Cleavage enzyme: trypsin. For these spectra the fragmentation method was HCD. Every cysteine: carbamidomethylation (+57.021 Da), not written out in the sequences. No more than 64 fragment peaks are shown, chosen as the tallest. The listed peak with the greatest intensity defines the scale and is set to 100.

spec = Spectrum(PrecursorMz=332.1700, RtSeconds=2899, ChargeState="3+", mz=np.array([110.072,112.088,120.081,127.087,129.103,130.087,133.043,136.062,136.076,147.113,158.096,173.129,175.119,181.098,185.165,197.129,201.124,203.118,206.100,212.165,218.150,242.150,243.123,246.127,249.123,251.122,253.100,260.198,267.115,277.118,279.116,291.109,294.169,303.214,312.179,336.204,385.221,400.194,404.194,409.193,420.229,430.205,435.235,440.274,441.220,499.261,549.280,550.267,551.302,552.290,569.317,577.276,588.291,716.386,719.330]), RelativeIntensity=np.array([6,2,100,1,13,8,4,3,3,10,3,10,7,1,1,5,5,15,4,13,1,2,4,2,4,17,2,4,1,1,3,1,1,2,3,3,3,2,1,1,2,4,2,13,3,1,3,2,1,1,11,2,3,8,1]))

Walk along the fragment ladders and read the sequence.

The precursor m/z of 332.1700 at charge 3+ translates to a neutral mass of 993.488 Da.

y series, C-terminal end first, starting from the mass of water plus a proton (19.018):
y1 147.113: +128.095 = K
y2 303.214: +156.101 = R
y3 440.274: +137.060 = H
y4 569.317: +129.043 = E
y5 716.386: +147.069 = F
From: last y ion; to: whole peptide (MH+); difference: 278.11 = a gap that fits D + Y, or F + M (order open)

Sequence with mass gaps: [278.11]FEHRK.

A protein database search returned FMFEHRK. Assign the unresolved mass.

The gap of 278.11 is FM, calculated 278.109.
The peptide's calculated mass is 993.485 Da.

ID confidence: very high, 99%
Peak labels: 110.07 = immonium H, 112.09 = immonium R-NH3, 120.08 = immonium F, 129.10 = y1-H2O, 130.09 = y1-NH3, 147.11 = y1, 249.12 = internal FE-CO, 251.12 = a2, 277.12 = internal FE, 279.12 = b2, 294.17 = internal HR, 303.21 = y2, 440.27 = y3, 551.30 = y4-H2O, 552.29 = y4-NH3, 569.32 = y4, 716.39 = y5